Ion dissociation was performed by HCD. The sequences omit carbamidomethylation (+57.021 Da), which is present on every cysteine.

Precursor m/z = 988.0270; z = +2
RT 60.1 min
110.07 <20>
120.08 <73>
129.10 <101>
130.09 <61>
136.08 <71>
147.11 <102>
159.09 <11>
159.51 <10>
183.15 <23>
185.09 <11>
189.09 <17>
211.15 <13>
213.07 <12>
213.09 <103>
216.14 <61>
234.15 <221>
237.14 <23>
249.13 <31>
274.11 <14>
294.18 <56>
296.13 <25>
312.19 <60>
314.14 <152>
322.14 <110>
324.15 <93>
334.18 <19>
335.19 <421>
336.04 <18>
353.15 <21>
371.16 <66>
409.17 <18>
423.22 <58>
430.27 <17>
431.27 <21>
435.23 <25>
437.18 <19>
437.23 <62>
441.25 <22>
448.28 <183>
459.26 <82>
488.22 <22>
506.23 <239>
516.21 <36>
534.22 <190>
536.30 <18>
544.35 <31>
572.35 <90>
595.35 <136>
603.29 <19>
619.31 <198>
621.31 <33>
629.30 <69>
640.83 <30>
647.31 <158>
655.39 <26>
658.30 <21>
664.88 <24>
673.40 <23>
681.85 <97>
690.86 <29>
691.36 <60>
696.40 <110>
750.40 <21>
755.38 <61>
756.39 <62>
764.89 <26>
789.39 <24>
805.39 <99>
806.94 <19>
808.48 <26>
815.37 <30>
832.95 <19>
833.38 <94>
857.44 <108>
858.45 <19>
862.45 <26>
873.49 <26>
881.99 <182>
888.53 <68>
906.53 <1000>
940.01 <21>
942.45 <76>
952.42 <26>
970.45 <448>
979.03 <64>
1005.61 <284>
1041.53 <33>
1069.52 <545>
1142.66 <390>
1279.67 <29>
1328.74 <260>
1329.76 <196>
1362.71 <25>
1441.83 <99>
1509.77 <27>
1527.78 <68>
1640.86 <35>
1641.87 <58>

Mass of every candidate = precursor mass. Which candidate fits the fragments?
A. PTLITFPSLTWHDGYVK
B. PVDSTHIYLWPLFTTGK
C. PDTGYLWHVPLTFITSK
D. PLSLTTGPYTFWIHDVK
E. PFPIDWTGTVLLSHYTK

Candidate C.

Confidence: 99%
Annotated peaks: y1 = 147.11, y2 = 234.15, y3 = 335.19, y4 = 448.28, y5 = 595.35, y6 = 696.40, y8 = 906.53, y9 = 1005.61, y10 = 1142.66, y11 = 1328.74, y11^2+ = 664.88, y12 = 1441.83, y15^2+ = 881.99, b2 = 213.09, b3 = 314.14, b4 = 371.16, b5 = 534.22, b6 = 647.31, b7 = 833.38, b8 = 970.45, b9 = 1069.52, b11 = 1279.67, b12^2+ = 690.86, b13 = 1527.78, b14 = 1640.86, y1-18 = 129.10, y1-17 = 130.09, y2-18 = 216.14, y4-18 = 430.27, y8-18 = 888.53, b3-18 = 296.13, b4-18 = 353.15, b5-18 = 516.21, b6-18 = 629.30, b7-18 = 815.37, b12-18^2+ = 681.85, b13-18 = 1509.77, b13-18^2+ = 755.38, b15-18^2+ = 862.45, a2 = 185.09, a5 = 506.23, a6 = 619.31, a7 = 805.39, a8 = 942.45, a9 = 1041.53, precursor-18^2+ = 979.03, int(PL-28) = 183.15, int(TS) = 189.09, int(PL) = 211.15, int(HV) = 237.14, int(TF) = 249.13, int(DTG) = 274.11, int(PLT-18) = 294.18, int(PLT) = 312.19, int(TGY) = 322.14, int(WH) = 324.15, int(GYL) = 334.18, int(WHV) = 423.22, int(TGYL) = 435.23, int(LWH) = 437.23, int(PLTF) = 459.26, int(LWHV) = 536.30, int(PLTFI) = 572.35, int(PLTFIT) = 673.40, H immonium = 110.07, F immonium = 120.08, Y immonium = 136.08, W immonium = 159.09, b14 13C = 1641.87